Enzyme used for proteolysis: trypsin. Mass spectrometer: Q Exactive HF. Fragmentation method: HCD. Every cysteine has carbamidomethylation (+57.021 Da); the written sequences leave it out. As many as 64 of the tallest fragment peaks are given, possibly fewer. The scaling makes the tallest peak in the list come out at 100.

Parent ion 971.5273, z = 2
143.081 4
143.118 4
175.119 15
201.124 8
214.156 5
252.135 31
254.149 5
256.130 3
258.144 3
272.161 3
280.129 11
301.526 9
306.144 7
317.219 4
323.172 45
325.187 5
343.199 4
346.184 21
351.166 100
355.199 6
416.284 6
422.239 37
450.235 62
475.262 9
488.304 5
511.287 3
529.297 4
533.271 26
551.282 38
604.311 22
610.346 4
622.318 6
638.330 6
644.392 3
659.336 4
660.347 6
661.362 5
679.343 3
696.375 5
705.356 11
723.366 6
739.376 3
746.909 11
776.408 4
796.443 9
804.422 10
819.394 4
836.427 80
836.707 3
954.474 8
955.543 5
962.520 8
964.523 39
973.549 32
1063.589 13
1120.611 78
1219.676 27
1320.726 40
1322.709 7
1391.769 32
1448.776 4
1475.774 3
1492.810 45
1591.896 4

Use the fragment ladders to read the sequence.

The 2+ precursor at m/z 971.5273 corresponds to a neutral mass of 1941.040 Da.

With water plus a proton (19.018) as the starting point, the y ladder from the C-terminus reads:
y1 175.119: +156.101 = R
y? 475.262: +300.143 = a gap that this step does not resolve
y? 638.330: +163.068 = Y
y? 739.376: +101.046 = T
y? 836.427: +97.051 = P
y? 964.523: +128.096 = K
y? 1063.589: +99.066 = V
y? 1120.611: +57.022 = G
y? 1219.676: +99.065 = V
y? 1320.726: +101.050 = T
y? 1391.769: +71.043 = A
y? 1492.810: +101.041 = T
From the last y ion to the whole peptide (MH+): 449.24 = a gap that this step does not resolve

b ladder as read from the N-terminus, with a proton (1.007) as the base:
b? 280.129: +279.122 = a gap that this step does not resolve
b? 351.166: +71.037 = A
b? 450.235: +99.069 = V
b? 551.282: +101.047 = T
b? 622.318: +71.036 = A
b? 723.366: +101.048 = T

So far the sequence reads <279.122>AVTATVGVKPTY<300.143>R, with masses in place of the unread parts.

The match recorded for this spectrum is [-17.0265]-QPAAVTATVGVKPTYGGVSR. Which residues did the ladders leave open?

279.122 = [-17.0265]-QPA (calculated 279.122)
300.143 = GGVS (calculated 300.143)
The peptide's calculated mass is 1941.032 Da.

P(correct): 0.99
What each peak is:
143.08 int(AA)
175.12 y1
201.12 int(VT)
252.14 a3
254.15 int(AVT-H2O)
258.14 int(TVG)
272.16 int(AVT)
280.13 b3
323.17 a4
343.20 int(AAVT)
351.17 b4
422.24 a5
450.24 b5
475.26 y5
511.29 int(PAAVTA)
533.27 b6-H2O
551.28 b6
604.31 b7-H2O
610.35 y12(2+)
622.32 b7
638.33 y6
705.36 b8-H2O
723.37 b8
739.38 y7
746.91 y15(2+)
796.44 y16(2+)
804.42 b9-H2O
819.39 y8-NH3
836.43 y8
962.52 precursor-H2O(2+)
964.52 y9
1063.59 y10
1120.61 y11
1219.68 y12
1320.73 y13
1391.77 y14
1475.77 y15-NH3
1492.81 y15